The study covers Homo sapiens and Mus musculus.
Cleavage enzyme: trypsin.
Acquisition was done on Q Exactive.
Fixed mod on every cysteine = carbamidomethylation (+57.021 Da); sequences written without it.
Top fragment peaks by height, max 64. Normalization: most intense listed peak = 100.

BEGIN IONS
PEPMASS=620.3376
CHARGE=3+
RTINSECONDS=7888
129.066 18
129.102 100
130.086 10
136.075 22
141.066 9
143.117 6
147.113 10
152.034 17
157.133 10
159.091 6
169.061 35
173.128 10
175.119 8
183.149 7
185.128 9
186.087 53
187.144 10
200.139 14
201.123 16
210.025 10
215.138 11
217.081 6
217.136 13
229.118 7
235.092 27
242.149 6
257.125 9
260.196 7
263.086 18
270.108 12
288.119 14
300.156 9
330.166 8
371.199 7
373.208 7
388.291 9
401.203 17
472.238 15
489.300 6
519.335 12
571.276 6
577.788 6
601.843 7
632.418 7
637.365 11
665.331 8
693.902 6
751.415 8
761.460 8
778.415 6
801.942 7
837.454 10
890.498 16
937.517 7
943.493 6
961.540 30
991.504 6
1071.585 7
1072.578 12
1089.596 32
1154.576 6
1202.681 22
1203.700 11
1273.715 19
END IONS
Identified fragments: 129.102 [y1-18], 130.086 [y1-17], 147.113 [y1], 157.133 [internal IA-28], 169.061 [b2-17], 185.128 [internal IA], 186.087 [b2], 201.123 [internal DI-28], 217.081 [internal TD], 229.118 [internal DI], 242.149 [internal IQ], 257.125 [b3], 260.196 [y2], 270.108 [internal ATD-18], 288.119 [internal ATD], 300.156 [internal DIA], 330.166 [internal TDI], 388.291 [y3], 401.203 [internal ATDI], 519.335 [y4], 601.843 [y10^2+], 632.418 [y5], 637.365 [y11^2+], 693.902 [y12^2+], 751.415 [y13^2+], 761.460 [y6], 801.942 [y14^2+], 837.454 [y15^2+], 890.498 [y7], 961.540 [y8], 1071.585 [y9-18], 1072.578 [y9-17], 1089.596 [y9], 1202.681 [y10], 1273.715 [y11]
Sequences that fit:
* GQATDIAIQAEEIMKLK (secure, 99%)
Formula: C80H139N21O27S
Mass error: +2.1 ppm
Cleavages seen: 15 of 16
Order taken from the database: G1-Q2